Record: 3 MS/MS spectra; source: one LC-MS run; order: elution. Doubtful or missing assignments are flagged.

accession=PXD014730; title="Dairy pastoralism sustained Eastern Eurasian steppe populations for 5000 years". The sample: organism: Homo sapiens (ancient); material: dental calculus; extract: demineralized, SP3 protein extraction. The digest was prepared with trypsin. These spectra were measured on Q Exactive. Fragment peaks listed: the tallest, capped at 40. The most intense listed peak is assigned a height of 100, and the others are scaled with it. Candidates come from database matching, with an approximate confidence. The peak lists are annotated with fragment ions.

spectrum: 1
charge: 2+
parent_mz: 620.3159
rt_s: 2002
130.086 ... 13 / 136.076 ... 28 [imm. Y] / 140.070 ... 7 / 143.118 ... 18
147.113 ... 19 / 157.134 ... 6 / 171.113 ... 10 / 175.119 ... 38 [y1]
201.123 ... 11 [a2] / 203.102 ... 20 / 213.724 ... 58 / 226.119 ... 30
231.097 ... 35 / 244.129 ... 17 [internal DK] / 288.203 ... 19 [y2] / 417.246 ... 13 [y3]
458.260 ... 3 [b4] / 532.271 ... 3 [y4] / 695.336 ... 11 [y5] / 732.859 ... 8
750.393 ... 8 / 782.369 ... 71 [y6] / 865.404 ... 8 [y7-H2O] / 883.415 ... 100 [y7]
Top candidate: LDKTSYDELR
Est. probability: 99%
Mods: none
Formula: C53H86N14O20
Explained intensity: 58%
Stretches of unproven order: L1-K3

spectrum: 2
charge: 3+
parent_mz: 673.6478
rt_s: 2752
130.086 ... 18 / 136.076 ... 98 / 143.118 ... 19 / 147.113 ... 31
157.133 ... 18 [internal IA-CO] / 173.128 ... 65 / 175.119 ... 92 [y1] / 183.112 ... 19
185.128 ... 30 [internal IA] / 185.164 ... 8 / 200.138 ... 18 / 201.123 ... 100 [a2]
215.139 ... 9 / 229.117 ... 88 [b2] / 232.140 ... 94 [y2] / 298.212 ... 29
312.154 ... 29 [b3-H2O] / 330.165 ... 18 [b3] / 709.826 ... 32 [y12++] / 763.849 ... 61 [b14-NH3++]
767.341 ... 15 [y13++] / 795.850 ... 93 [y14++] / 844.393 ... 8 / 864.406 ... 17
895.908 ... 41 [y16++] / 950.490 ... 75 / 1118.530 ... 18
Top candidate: VETVGDDIAWM[Oxidation]RPGEDGR
Est. probability: 85%
Mods: oxidation on M11
Formula: C84H131N25O31S
Explained intensity: 62%
Stretches of unproven order: V1-E2, D7-D16

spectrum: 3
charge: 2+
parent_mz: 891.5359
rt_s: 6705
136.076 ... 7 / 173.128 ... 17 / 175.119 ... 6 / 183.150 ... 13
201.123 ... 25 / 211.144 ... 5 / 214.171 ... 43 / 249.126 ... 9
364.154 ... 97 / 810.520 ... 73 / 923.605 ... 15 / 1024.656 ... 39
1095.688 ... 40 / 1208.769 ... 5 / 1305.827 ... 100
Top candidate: unknown